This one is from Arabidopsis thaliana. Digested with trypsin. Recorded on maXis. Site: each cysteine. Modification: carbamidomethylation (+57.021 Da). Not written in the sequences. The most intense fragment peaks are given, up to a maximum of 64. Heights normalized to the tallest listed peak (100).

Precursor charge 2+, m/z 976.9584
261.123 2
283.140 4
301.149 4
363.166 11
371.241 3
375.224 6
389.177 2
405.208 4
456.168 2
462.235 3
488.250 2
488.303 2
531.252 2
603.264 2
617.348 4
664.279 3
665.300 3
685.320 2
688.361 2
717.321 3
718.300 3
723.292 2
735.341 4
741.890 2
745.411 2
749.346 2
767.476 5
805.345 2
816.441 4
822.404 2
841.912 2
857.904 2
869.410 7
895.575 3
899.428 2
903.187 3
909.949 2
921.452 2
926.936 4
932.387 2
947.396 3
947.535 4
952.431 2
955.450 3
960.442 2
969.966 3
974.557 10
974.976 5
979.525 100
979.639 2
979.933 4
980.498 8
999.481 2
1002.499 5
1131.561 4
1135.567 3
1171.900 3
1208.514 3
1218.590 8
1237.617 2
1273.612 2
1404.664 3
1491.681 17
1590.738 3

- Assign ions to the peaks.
  y3 +EVK	375.224
y4 +I	488.303
y5 +E	617.348
y6 +Q	745.411
y7 +A	816.441
y9 +DA	1002.499
y10 +E	1131.561
y11 +S	1218.590
y13 +DA	1404.664
y14 +S	1491.681
y15 +V	1590.738
y16++ +F	869.410
b3 +NTF	363.166
b4 +V	462.235
b7 +SDA	735.341
b12	1208.514
b5-H2O	531.252
b7-H2O	717.321
b7-NH3	718.300
b8-NH3	805.345

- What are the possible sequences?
  NTFVSDASEDAAQEIEVK - 0.99

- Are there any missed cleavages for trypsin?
  There are none.

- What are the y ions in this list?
  y3, y4, y5, y6, y7, y9, y10, y11, y13, y14, y15 and y16.

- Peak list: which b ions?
  b3, b4, b7 and b12.

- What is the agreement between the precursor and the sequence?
  Expected m/z 976.9578; deviation +0.6 ppm.